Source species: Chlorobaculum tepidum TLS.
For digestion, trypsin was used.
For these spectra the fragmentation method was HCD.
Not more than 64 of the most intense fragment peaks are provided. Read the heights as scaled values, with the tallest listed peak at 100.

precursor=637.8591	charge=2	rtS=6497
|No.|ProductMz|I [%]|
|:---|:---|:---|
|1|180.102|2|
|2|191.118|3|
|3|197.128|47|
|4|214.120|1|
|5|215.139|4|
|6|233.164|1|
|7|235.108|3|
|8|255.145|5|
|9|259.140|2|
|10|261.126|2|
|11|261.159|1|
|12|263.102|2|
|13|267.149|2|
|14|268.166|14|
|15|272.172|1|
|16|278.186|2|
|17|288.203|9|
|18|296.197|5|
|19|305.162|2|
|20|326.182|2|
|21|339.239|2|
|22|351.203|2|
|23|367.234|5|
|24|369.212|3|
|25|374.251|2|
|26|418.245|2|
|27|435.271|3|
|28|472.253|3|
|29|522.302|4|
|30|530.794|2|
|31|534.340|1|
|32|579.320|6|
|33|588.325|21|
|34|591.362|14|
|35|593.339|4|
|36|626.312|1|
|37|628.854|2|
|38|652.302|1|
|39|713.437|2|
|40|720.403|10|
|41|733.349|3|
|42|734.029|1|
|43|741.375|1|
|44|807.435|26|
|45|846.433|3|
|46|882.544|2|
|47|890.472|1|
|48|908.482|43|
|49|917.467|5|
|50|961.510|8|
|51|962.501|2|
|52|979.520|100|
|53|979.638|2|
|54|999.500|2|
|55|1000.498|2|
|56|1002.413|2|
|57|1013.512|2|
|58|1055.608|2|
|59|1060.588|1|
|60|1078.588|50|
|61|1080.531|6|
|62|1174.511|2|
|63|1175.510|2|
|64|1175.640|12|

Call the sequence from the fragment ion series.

A precursor at m/z 637.8591 with charge 2+ means a neutral mass of 1273.704 Da.

In the y series, reading runs from the C-terminus and begins at water plus a proton (19.018):
y2 288.203: +269.185 = a gap that may be L/I + R (this step gives no order)
y3 435.271: +147.068 = F
y4 534.340: +99.069 = V
y5 591.362: +57.022 = G
y6 720.403: +129.041 = E
y7 807.435: +87.032 = S
y8 908.482: +101.047 = T
y9 979.520: +71.038 = A
y10 1078.588: +99.068 = V
y11 1175.640: +97.052 = P
MH+ exceeds the last y ion by 99.07, corresponding to V

b-ion series, N-terminus onward, starting at 1.007 (a proton):
b2 197.128: +196.121 = a gap that may be P + V (this step gives no order)
b3 296.197: +99.069 = V
b4 367.234: +71.037 = A
b? 741.375: +374.141 = a gap that this step does not resolve

Partial sequence: VPVATSEGVF{269.185}.

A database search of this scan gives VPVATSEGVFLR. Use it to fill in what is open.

269.185 Da is LR, whose residues add up to 269.185.
The peptide's calculated mass is 1273.703 Da.

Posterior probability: 99%
Peak annotations: b2 (197.13) | int(FL-CO) (233.16) | int(FL) (261.16) | int(PVA) (268.17) | b3-H2O (278.19) | y2 (288.20) | b3 (296.20) | a4 (339.24) | b4 (367.23) | int(PVAT) (369.21) | y3-NH3 (418.25) | y3 (435.27) | y10-H2O(2+) (530.79) | y4 (534.34) | y11-H2O(2+) (579.32) | y11(2+) (588.33) | y5 (591.36) | precursor-H2O(2+) (628.85) | y6 (720.40) | b8 (741.38) | y7 (807.44) | y8-H2O (890.47) | y8 (908.48) | y9-H2O (961.51) | y9-NH3 (962.50) | y9 (979.52) | y10-H2O (1060.59) | y10 (1078.59) | y11 (1175.64)